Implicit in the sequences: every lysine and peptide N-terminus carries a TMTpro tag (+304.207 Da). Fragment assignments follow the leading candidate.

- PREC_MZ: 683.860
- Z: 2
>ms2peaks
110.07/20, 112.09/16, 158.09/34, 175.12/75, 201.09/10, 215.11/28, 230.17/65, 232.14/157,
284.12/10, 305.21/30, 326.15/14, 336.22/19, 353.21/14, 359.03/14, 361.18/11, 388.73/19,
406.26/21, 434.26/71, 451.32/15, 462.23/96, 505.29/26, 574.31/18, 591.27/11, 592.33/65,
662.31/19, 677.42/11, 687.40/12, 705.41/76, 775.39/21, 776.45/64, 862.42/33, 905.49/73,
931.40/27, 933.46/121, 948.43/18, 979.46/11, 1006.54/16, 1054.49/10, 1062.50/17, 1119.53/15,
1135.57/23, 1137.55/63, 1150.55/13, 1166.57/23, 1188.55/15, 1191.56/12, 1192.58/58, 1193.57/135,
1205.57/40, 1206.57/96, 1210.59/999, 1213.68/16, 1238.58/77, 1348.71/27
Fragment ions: y(1) (175.12), y(2) (232.14), y(3) (361.18), y(4) (462.23), y(5) (591.27), y(6) (662.31), y(7) (775.39), y(8) (862.42), y(9) (933.46), b(1) (434.26), b(2) (505.29), b(3) (592.33), b(4) (705.41), b(5) (776.45), b(6) (905.49), b(7) (1006.54), b(8) (1135.57), y(1)-NH3 (158.09), y(2)-NH3 (215.11), b(3)-H2O (574.31), b(4)-H2O (687.40), a(1) (406.26), a(4) (677.42), Imm-R-NH3 (112.09), intact tag (305.21)
Call: EASLAETEGR
Match confidence: 99%
Formula: C50[13C]7H96N14[15N]2O22
Calculated monoisotopic mass: 1365.7061 Da
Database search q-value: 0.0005
Specificity: one end was not made by the enzyme
Order not shown by the fragments: none

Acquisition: The biological material was derived from Mus musculus. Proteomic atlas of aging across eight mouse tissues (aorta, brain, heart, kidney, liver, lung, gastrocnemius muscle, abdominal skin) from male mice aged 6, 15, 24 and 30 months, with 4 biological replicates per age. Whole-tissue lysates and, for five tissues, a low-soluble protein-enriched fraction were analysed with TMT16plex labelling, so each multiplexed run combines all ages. Digestion: trypsin. Spectra from Orbitrap Fusion Lumos.